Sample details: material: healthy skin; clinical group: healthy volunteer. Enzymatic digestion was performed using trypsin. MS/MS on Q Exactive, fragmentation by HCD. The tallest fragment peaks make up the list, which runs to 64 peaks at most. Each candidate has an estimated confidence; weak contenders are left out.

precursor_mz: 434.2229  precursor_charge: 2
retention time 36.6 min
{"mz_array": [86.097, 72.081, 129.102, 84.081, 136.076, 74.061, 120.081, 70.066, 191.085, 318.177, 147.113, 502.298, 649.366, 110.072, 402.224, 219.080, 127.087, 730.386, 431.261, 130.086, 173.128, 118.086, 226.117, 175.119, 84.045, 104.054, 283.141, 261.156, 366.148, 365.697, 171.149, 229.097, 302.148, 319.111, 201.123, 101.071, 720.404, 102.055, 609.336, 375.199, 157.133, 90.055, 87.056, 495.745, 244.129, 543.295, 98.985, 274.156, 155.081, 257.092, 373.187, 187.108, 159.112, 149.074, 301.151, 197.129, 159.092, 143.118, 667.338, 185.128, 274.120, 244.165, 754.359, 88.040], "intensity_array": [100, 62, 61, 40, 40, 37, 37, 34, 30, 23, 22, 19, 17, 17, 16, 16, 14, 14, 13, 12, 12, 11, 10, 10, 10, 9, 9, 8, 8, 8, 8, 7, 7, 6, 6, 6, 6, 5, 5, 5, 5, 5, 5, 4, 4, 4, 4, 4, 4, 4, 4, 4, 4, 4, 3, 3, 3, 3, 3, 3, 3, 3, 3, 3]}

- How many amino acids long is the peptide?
  8 residues long.

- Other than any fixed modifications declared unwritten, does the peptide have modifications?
  Yes (oxidation on M1).

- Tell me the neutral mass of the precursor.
  Applying (m/z − 1.00728) × 2 yields 866.431 Da.

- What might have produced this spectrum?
    M(ox)AFAIGNK: near certain, 99%

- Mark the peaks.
  84.081: imm K-NH3, 86.097: imm L/I, 87.056: imm N, 104.054: imm M, 120.081: imm F, 129.102: y1-H2O, 130.086: y1-NH3, 147.113: y1, 155.081: b2-CH4SO, 191.085: a2, 219.080: b2, 244.129: y2-NH3, 261.156: y2, 301.151: y3-NH3, 302.148: b3-CH4SO, 318.177: y3, 366.148: b3, 373.187: b4-CH4SO, 402.224: parent-CH4SO(2+), 431.261: y4, 502.298: y5, 543.295: b6-CH4SO, 649.366: y6, 720.404: y7

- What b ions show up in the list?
  b2 and b3.

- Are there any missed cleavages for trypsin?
  It has none.

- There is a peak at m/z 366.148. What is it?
  m/z 366.148 is b3: the first 3 residues (MAF), charge 1+.

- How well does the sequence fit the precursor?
  From the calculated m/z, 434.2233, an error of -0.9 ppm follows.